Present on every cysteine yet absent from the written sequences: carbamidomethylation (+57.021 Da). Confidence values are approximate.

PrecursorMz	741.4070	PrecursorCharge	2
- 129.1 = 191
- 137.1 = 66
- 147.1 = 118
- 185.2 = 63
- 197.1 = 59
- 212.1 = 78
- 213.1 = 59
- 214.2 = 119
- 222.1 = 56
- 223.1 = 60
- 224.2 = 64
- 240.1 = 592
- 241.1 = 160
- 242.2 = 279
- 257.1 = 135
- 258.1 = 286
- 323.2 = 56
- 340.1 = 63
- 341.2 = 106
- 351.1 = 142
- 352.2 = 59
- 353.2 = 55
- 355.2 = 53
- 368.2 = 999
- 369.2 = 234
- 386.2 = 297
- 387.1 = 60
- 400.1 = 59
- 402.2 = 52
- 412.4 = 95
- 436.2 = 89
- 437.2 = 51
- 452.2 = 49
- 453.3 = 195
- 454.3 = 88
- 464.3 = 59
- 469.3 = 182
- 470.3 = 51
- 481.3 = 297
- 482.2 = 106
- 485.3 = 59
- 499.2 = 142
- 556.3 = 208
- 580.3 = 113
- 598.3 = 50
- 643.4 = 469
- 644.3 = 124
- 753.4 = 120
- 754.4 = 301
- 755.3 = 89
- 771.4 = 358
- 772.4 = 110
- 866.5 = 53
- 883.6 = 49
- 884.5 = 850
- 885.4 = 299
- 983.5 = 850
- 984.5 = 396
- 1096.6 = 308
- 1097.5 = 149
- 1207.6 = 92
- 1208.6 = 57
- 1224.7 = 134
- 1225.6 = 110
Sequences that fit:
1) EQQIVIQSSGGLSK(+8.01) - 0.99
Calculated monoisotopic mass: 1480.7977 Da; Share of listed intensity explained: 77%; Cleavages seen: 11 of 13; Protein match: Stress-70 protein, mitochondrial (HSPA9, P38646); Position in protein: 542-555; Protein's organism: Homo sapiens; Precursor neutral mass: 1480.799 Da; Residues whose order the peaks leave open: E1-Q2, S13-K14
Annotated peaks:
- 129.1 = 191 [?]
- 137.1 = 66 [y1-H2O]
- 147.1 = 118 [?]
- 185.2 = 63 [?]
- 197.1 = 59 [?]
- 212.1 = 78 [?]
- 213.1 = 59 [?]
- 214.2 = 119 [?]
- 222.1 = 56 [?]
- 223.1 = 60 [?]
- 224.2 = 64 [y2-H2O]
- 240.1 = 592 [b2-H2O]
- 241.1 = 160 [?]
- 242.2 = 279 [y2]
- 257.1 = 135 [?]
- 258.1 = 286 [b2]
- 323.2 = 56 [?]
- 340.1 = 63 [?]
- 341.2 = 106 [?]
- 351.1 = 142 [?]
- 352.2 = 59 [?]
- 353.2 = 55 [?]
- 355.2 = 53 [y3]
- 368.2 = 999 [b3-H2O]
- 369.2 = 234 [?]
- 386.2 = 297 [b3]
- 387.1 = 60 [b3 M+1]
- 400.1 = 59 [?]
- 402.2 = 52 [?]
- 412.4 = 95 [y4]
- 436.2 = 89 [?]
- 437.2 = 51 [?]
- 452.2 = 49 [y5-NH3]
- 453.3 = 195 [?]
- 454.3 = 88 [?]
- 464.3 = 59 [?]
- 469.3 = 182 [y5]
- 470.3 = 51 [y5 M+1]
- 481.3 = 297 [b4-H2O]
- 482.2 = 106 [?]
- 485.3 = 59 [?]
- 499.2 = 142 [b4]
- 556.3 = 208 [y6]
- 580.3 = 113 [b5-H2O]
- 598.3 = 50 [b5]
- 643.4 = 469 [y7]
- 644.3 = 124 [y7 M+1]
- 753.4 = 120 [y8-H2O]
- 754.4 = 301 [y8-NH3]
- 755.3 = 89 [y8-NH3 M+1]
- 771.4 = 358 [y8]
- 772.4 = 110 [y8 M+1]
- 866.5 = 53 [y9-H2O]
- 883.6 = 49 [?]
- 884.5 = 850 [y9]
- 885.4 = 299 [y9 M+1]
- 983.5 = 850 [y10]
- 984.5 = 396 [y10 M+1]
- 1096.6 = 308 [y11]
- 1097.5 = 149 [y11 M+1]
- 1207.6 = 92 [y12-NH3]
- 1208.6 = 57 [y12-NH3 M+1]
- 1224.7 = 134 [y12]
- 1225.6 = 110 [y12 M+1]

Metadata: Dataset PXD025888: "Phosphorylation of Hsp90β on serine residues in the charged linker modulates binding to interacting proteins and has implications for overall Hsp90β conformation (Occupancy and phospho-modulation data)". Sample from Homo sapiens. MS/MS acquired on Orbitrap Fusion. Fragments were measured at unit resolution, so match them within 0.5 m/z.